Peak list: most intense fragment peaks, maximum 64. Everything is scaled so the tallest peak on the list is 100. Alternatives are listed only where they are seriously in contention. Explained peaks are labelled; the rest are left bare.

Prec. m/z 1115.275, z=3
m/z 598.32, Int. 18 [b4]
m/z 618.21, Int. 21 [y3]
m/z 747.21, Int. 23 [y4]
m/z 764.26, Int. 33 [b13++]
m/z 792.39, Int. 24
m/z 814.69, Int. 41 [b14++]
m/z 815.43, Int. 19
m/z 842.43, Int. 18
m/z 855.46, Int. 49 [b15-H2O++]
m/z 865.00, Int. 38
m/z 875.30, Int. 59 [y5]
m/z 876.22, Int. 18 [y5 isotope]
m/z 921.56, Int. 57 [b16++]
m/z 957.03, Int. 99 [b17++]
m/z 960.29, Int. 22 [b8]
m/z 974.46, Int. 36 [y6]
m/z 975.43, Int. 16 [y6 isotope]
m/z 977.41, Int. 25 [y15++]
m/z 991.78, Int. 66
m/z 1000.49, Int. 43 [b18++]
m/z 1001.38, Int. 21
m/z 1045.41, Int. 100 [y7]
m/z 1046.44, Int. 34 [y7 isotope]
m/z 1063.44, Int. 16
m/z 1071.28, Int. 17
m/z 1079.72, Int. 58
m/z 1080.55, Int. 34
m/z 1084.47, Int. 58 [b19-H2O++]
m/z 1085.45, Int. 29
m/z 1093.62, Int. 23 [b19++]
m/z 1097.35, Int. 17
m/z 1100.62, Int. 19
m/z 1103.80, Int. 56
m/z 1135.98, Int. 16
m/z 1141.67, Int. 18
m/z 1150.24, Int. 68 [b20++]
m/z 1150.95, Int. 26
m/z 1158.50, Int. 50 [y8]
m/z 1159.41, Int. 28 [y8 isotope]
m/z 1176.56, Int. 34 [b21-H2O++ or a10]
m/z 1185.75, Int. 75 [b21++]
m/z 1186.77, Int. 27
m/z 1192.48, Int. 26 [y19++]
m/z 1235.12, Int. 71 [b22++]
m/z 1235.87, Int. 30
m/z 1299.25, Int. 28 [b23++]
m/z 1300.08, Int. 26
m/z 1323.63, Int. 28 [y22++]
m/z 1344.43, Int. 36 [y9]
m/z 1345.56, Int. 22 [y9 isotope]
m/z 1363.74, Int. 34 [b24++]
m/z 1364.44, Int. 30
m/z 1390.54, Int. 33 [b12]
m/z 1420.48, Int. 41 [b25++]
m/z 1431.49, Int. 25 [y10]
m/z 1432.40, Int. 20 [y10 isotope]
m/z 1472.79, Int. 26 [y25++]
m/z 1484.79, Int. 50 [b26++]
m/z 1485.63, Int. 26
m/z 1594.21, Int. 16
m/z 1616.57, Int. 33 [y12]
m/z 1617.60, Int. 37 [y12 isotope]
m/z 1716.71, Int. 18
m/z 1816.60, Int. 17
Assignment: [TMT6plex]-AVVVTGFGPFGEHTVNASWIAVQELEK[TMT6plex] - 99%
Share of listed intensity explained: 69%
Bonds covered: 19 of 26
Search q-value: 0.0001
Protein's organism: Mus musculus
Neutral mass: 3342.803 Da

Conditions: Species sampled: Mus musculus. The proteins were cleaved with trypsin. MS2 fragmentation method: CID. Expect fragment mass errors of up to 0.5 m/z.